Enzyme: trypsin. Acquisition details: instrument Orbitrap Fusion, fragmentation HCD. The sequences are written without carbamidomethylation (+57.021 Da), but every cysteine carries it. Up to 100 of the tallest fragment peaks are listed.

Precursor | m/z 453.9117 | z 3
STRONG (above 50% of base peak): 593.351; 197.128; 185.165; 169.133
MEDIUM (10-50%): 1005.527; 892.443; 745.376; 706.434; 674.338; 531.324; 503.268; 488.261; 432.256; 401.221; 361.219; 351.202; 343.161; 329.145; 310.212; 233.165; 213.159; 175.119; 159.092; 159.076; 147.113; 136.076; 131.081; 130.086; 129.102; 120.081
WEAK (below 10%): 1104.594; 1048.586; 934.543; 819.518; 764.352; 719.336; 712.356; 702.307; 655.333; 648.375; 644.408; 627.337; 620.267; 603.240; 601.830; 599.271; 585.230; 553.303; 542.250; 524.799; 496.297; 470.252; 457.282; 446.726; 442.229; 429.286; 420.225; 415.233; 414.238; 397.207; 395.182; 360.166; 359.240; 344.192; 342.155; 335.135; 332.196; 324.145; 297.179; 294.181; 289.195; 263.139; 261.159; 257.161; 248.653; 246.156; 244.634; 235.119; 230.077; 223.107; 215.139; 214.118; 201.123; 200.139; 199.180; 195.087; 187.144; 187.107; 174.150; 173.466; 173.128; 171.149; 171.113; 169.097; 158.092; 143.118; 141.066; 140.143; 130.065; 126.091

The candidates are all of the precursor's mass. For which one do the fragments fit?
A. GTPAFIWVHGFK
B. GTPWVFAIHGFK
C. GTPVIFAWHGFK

GTPVIFAWHGFK, option C. b and y ions matched: 7 for A, 7 for B and 13 for C.

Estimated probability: 99%
Interpreted peaks: {"120.081": "imm F", "129.102": "y1-H2O", "130.086": "y1-NH3", "131.081": "a2", "141.066": "b2-H2O", "147.113": "y1", "159.076": "b2", "159.092": "imm W", "244.634": "y4++", "294.181": "y2", "310.212": "internal-PVI", "332.196": "internal-IFA", "342.155": "internal-HGF", "351.202": "y3", "395.182": "internal-AWH", "401.221": "y10+++", "446.726": "y7++", "457.282": "internal-PVIF", "470.252": "y4-H2O", "488.261": "y4", "503.268": "y8++", "542.250": "internal-FAWH", "674.338": "y5", "745.376": "y6", "892.443": "y7", "1005.527": "y8", "1104.594": "y9"}